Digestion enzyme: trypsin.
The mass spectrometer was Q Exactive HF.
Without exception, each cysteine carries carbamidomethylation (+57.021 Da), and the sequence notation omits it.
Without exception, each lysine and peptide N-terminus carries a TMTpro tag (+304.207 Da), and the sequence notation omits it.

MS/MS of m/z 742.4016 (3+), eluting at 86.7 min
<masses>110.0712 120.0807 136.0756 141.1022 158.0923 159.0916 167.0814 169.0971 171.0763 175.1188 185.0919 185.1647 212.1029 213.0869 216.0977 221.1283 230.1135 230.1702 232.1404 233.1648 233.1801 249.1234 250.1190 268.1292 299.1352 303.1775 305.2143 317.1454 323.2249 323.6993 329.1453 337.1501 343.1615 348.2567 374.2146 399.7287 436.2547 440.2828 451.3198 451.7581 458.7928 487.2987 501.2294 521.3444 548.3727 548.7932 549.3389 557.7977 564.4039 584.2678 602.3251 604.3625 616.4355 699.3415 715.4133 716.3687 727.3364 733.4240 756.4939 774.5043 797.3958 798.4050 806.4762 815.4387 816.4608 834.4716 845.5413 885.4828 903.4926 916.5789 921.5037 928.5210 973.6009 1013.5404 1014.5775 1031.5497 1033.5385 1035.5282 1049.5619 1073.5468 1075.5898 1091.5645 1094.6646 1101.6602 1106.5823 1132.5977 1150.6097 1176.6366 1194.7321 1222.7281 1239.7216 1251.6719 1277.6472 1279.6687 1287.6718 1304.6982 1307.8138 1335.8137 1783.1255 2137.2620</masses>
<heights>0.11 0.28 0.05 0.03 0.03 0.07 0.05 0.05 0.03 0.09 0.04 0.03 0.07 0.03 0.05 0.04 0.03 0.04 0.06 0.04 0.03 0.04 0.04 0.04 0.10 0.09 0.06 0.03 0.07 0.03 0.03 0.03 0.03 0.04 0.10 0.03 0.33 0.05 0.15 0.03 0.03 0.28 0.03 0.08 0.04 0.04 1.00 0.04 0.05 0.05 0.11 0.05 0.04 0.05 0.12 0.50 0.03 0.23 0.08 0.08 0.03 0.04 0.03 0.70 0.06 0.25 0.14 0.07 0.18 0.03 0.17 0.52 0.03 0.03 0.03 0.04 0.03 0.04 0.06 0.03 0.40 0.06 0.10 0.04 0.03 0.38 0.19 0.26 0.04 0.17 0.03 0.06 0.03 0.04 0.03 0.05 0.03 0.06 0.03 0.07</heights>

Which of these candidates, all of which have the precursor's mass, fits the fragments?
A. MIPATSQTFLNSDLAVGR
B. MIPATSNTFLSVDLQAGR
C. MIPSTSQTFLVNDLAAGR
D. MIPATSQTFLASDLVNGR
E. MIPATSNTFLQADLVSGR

MIPSTSQTFLVNDLAAGR (C).

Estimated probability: 99%
Explained peaks: imm(F) = 120.0807 | y1-NH3 = 158.0923 | internal PS-H2O = 167.0814 | y1 = 175.1188 | internal PS = 185.0919 | internal QT-H2O = 212.1029 | internal SQ = 216.0977 | internal TF-CO = 221.1283 | internal QT = 230.1135 | y2 = 232.1404 | internal TF = 249.1234 | internal TSQ-H2O = 299.1352 | y3 = 303.1775 | tag ion = 305.2143 | internal TSQ = 317.1454 | internal VND = 329.1453 | internal NDL = 343.1615 | y4 = 374.2146 | b1 = 436.2547 | y5 = 487.2987 | internal PSTSQ = 501.2294 | a2 = 521.3444 | b2 = 549.3389 | y6 = 602.3251 | y7-NH3 = 699.3415 | b4-H2O = 715.4133 | y7 = 716.3687 | b4 = 733.4240 | y8-NH3 = 798.4050 | a5 = 806.4762 | y8 = 815.4387 | b5-H2O = 816.4608 | b5 = 834.4716 | b6-H2O = 903.4926 | b6 = 921.5037 | y9 = 928.5210 | b7-H2O = 1031.5497 | b7 = 1049.5619 | y10 = 1075.5898 | b8-H2O = 1132.5977 | b8 = 1150.6097 | y11 = 1176.6366 | b9-H2O = 1279.6687 | y12-NH3 = 1287.6718 | y12 = 1304.6982